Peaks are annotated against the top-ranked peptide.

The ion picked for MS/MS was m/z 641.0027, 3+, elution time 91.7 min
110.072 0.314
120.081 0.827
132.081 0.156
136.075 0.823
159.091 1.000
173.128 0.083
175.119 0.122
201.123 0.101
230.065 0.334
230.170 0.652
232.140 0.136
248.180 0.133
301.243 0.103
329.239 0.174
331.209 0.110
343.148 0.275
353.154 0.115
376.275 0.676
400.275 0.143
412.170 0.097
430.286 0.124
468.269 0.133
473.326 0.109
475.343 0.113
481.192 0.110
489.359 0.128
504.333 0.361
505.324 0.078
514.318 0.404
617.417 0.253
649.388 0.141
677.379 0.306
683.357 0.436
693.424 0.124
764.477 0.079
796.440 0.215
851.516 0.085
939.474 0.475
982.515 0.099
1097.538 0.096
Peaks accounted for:
m/z 159.09: imm(W)
m/z 120.08: imm(F)
m/z 136.08: imm(Y)
m/z 230.17: whole tag
m/z 939.47: b(6)
m/z 683.36: y(6)
m/z 514.32: b(3)
m/z 110.07: imm(H)
m/z 677.38: b(4)
m/z 796.44: y(7)
m/z 329.24: b(1)
m/z 400.28: b(2)
m/z 649.39: a(4)
m/z 232.14: y(2)
m/z 468.27: y(4)
m/z 175.12: y(1)
m/z 353.15: int(SQH)
m/z 331.21: y(3)
m/z 301.24: a(1)
m/z 201.12: int(IS)
m/z 982.52: y(8)
m/z 1097.54: y(9)
m/z 173.13: int(IS-28)
Peptide call: [+229.1629]-VANYFDWISQHVGR [99%]
Elemental formula: C86[13C]4H130N23[15N]O23
Intensity explained: 68%
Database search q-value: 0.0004
Protein match: Complement factor I (CFI, A0A3Q1MIF4)
Protein's organism: Bos taurus
Precursor neutral mass: 1919.986 Da
Stretches of unproven order: S9-Q10

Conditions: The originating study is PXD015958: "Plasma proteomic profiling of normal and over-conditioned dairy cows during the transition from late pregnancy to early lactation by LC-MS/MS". The sample comes from Bos taurus. Experimental condition: strain: Holstein; material: blood plasma. The peptides result from digestion with trypsin. Tandem mass spectra were obtained on Q Exactive Plus.